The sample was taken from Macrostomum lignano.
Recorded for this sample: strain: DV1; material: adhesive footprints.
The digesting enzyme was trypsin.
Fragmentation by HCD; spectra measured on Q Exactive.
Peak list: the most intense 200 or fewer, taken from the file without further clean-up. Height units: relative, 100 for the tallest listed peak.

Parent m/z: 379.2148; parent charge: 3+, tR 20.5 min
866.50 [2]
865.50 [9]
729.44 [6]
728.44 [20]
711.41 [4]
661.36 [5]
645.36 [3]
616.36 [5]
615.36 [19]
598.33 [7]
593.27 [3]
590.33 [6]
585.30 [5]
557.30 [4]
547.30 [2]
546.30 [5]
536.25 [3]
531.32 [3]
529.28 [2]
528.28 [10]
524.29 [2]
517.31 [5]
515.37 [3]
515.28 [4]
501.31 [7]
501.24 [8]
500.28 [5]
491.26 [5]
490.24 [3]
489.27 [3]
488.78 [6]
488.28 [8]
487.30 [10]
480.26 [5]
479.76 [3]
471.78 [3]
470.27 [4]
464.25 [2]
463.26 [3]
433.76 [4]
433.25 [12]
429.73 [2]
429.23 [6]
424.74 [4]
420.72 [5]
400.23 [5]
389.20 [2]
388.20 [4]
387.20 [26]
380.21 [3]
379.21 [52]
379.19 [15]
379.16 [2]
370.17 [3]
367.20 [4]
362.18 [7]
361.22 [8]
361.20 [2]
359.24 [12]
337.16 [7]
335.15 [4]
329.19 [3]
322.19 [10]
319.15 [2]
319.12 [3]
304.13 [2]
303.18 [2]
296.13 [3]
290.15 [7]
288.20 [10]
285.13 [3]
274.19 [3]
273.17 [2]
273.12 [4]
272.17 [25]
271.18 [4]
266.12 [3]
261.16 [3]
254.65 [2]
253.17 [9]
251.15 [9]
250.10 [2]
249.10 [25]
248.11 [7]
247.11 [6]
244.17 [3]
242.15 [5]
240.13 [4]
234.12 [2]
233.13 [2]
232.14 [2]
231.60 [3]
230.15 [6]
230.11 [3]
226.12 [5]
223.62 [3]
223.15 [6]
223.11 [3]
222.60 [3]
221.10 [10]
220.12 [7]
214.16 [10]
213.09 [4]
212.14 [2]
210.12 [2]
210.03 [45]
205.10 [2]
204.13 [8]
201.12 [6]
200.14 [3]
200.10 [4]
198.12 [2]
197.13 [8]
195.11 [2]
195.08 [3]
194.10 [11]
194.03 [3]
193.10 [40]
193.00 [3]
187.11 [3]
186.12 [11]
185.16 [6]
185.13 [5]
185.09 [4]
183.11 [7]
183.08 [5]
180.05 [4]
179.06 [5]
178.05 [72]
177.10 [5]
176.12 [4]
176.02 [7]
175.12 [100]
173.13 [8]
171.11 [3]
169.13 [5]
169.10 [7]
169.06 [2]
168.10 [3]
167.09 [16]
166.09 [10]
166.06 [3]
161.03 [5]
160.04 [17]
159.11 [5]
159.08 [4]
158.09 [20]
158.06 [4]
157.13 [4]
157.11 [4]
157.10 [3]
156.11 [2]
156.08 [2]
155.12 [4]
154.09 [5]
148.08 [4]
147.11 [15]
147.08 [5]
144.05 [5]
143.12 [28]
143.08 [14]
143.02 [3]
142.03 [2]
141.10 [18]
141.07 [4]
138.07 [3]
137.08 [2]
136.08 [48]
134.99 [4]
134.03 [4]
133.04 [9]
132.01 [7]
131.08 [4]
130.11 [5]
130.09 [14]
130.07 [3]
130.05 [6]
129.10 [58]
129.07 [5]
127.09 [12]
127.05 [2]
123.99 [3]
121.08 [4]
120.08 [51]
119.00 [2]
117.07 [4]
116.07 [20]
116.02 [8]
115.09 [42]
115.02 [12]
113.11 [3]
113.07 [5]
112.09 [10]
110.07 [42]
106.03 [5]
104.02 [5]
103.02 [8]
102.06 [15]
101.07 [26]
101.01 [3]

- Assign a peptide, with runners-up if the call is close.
  AAQHLQQALR
Confidence: 99%

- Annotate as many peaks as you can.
  175.12,y1
288.20,y2
359.24,y3
487.30,y4
615.36,y5
728.44,y6
865.50,y7
433.25,y7++
143.08,b2
157.11,y1-H2O
158.09,y1-NH3
271.18,y2-NH3
470.27,y4-NH3
598.33,y5-NH3
711.41,y6-NH3
424.74,y7-NH3++
524.29,y9-NH3++
115.09,a2
337.16,internal AQH
379.21,internal QHL
101.07,immonium Q
110.07,immonium H
112.09,immonium R-NH3
176.12,y1 iso1
380.21,internal QHL iso1
433.76,y7++ iso1
616.36,y5 iso1
729.44,y6 iso1
866.50,y7 iso1

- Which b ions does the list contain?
  b2.

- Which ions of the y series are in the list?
  y1, y2, y3, y4, y5, y6 and y7.